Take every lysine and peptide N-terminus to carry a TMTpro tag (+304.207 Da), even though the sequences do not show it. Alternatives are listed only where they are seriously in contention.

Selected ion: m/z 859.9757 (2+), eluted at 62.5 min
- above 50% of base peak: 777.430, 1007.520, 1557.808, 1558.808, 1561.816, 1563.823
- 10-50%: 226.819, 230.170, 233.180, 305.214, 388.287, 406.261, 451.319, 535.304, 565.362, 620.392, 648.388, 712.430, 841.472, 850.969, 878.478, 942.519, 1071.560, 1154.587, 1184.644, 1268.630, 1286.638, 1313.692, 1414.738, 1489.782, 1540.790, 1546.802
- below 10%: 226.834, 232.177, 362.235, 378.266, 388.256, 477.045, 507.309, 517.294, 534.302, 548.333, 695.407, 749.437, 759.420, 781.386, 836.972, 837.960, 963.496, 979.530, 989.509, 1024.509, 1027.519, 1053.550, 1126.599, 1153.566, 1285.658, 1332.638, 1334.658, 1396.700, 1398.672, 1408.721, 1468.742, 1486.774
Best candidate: TELETEFNK (0.99)
Molecular formula: C64[13C]14H125N13[15N]4O25 | Monoisotopic mass: 1717.9384 Da | Mass error: -0.9 ppm | Explained intensity: 54% | Cleavages seen: 8 of 8 | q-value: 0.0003 | Protein: OmpH protein (ompH, Q6MMX8) | Position in protein: 43-51 | Measured neutral mass: 1717.937 Da
Assigned peaks:
305.214	cleaved tag
378.266	a1
406.261	b1
451.319	y1
507.309	a2
517.294	b2-H2O
535.304	b2
548.333	y2-NH3
565.362	y2
620.392	a3
648.388	b3
695.407	y3-NH3
712.430	y3
749.437	a4
759.420	b4-H2O
777.430	b4
841.472	y4
850.969	precursor-H2O++
878.478	b5
942.519	y5
979.530	a6
989.509	b6-H2O
1007.520	b6
1053.550	y6-H2O
1071.560	y6
1126.599	a7
1154.587	b7
1184.644	y7
1268.630	b8
1313.692	y8

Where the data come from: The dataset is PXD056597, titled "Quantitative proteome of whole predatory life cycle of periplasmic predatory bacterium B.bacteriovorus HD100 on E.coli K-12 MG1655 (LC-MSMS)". Origin (species): Bdellovibrio bacteriovorus HD100. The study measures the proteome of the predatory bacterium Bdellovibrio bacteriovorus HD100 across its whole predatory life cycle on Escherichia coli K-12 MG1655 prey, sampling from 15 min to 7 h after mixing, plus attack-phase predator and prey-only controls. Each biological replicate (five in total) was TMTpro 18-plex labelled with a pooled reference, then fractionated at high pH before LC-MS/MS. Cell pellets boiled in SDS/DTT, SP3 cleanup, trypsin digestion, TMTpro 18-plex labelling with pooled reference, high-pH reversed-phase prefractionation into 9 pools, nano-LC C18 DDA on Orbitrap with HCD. Sample details: strain: HD100 and K-12 MG1655; material: cell pellet; genotype: wild type; medium: Ca/HEPES buffer. The peptides result from digestion with trypsin. The measurements were made on Orbitrap Fusion Lumos.